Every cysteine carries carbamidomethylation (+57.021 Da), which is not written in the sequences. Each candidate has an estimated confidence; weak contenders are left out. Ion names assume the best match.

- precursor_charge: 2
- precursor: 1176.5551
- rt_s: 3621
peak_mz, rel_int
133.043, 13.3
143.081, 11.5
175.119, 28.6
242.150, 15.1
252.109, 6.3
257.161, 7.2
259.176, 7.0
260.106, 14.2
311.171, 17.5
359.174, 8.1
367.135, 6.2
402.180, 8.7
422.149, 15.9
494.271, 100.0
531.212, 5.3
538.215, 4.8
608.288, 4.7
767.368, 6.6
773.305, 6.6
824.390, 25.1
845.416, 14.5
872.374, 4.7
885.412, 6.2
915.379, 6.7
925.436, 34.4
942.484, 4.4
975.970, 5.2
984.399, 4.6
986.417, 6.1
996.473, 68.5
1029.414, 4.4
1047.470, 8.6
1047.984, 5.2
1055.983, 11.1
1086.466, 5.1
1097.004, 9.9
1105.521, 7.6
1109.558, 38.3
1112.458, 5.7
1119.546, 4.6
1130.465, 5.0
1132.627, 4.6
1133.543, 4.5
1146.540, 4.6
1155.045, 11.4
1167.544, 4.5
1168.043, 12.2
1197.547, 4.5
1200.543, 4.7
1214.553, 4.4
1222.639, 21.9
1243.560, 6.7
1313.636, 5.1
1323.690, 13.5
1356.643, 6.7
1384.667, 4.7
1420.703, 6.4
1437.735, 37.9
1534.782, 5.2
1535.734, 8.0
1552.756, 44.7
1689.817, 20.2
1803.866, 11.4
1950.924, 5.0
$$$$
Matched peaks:
  133.043 imm(C(cam))
  143.081 b1
  175.119 y1
  242.150 b2
  252.109 internal-NH
  257.161 y2-NH3
  260.106 internal-VC
  367.135 internal-NHD
  402.180 b3
  422.149 internal-CFN
  494.271 y4
  767.368 y7
  824.390 y8
  845.416 y16^2
  915.379 b7
  925.436 y9
  975.970 y18^2
  996.473 y10
  1029.414 b8
  1047.470 y19-NH3^2
  1055.983 y19^2
  1097.004 y20-NH3^2
  1105.521 y20^2
  1109.558 y11
  1112.458 b9-H2O
  1130.465 b9
  1167.544 parent-H2O^2
  1168.043 parent-NH3^2
  1222.639 y12
  1243.560 b10
  1323.690 y13
  1356.643 b11
  1420.703 y14-NH3
  1437.735 y14
  1535.734 y15-NH3
  1552.756 y15
  1689.817 y16
  1803.866 y17
  1950.924 y18
Putative IDs:
1. (carb)-VVCFNHDNTLLATGGTDGYVR (99%)
Mods: carbamylation on the N-terminus | Matched intensity: 82% | Cleavages seen: 16 of 20 | Protein: Guanine nucleotide-exchange factor SEC12 (PREB, Q9HCU5) | Organism: Homo sapiens | Observed mass: 2351.096 Da | Residues the ladder does not order: G15-D17, G18-V20

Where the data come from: Derived from Homo sapiens. Recorded for this sample: clinical group: histologically normal; time: adult; material: CD4+ T cells; extract: basic reversed-phase peptide fractionation; method: basic reversed-phase fractionation, LTQ Orbitrap Elite; fraction: 22. The proteins underwent trypsin digestion. Note that fragmentation was by HCD.